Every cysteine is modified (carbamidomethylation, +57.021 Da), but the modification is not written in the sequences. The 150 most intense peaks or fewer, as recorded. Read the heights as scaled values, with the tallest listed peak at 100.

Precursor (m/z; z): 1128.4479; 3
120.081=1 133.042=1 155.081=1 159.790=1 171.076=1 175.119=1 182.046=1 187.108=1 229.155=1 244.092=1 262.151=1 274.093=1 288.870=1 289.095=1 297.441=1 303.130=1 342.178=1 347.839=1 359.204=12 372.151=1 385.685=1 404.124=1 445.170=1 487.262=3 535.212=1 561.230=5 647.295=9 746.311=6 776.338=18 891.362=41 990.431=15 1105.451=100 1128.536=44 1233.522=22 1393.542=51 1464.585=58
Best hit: TGGSSYTCSCLPGFSGDGQACQDVDECQPSR (90%)
Modifications: only the fixed ones | Theoretical neutral mass: 3382.3231 Da | Precursor mass error: -0.4 ppm | Neutral mass: 3382.322 Da | Termini: one end was not made by the enzyme | Stretches of unproven order: T1-S4, S5-Q19
Annotation: {"120.081": "imm. F", "133.042": "imm. C(cam)", "155.081": "int. PG", "175.119": "y1", "244.092": "int. QD", "262.151": "y2", "289.095": "int. CQ", "303.130": "b4", "342.178": "y3-NH3", "359.204": "y3", "372.151": "b5-H2O", "404.124": "int. CQD", "487.262": "y4", "535.212": "b6-H2O", "561.230": "int. PGFSGD", "647.295": "y5", "776.338": "y6", "891.362": "y7", "990.431": "y8", "1105.451": "y9", "1233.522": "y10", "1393.542": "y11", "1464.585": "y12"}

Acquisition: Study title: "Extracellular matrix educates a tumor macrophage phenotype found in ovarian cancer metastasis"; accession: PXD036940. This one is from Homo sapiens. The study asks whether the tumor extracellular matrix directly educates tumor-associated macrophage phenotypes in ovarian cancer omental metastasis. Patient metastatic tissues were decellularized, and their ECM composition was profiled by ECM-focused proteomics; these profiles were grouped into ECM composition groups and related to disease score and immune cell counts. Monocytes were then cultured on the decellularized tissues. Sample details: clinical group: ovarian cancer metastasis; extract: ECM enrichment, urea solubilization, trypsin digest. Digestion: trypsin. The measurements were made on Q Exactive.